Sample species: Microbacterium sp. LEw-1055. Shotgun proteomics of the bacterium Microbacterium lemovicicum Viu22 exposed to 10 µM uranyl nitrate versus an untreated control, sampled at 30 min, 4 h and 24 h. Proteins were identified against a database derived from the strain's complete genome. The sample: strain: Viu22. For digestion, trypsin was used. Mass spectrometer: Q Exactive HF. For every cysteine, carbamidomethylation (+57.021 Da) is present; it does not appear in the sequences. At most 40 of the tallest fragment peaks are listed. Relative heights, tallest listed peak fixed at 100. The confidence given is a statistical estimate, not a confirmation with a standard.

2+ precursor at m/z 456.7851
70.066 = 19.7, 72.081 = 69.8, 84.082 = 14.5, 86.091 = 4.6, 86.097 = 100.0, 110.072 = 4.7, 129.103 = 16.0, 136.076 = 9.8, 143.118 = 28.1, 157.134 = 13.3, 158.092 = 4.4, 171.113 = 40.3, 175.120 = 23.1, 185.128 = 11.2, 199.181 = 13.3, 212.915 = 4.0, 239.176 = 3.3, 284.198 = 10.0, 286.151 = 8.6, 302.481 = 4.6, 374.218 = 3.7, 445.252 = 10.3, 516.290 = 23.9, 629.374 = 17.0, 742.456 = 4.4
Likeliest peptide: VALLAAAQR
ID confidence: very high
Mods: none; Precursor error: +0.4 ppm; Explained intensity: 80%; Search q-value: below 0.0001; Neutral mass: 911.556 Da; Stretches of unproven order: V1-A2, A7-Q8
Identified fragments:
175.12 → y_1
374.22 → y_3
445.25 → y_4
516.29 → y_5
629.37 → y_6
742.46 → y_7
171.11 → b_2
284.20 → b_3
158.09 → y_1-NH3
286.15 → y_2-NH3
143.12 → a_2
157.13 → internal AL-CO
185.13 → internal AL
72.08 → Imm-V
86.10 → Imm-L/I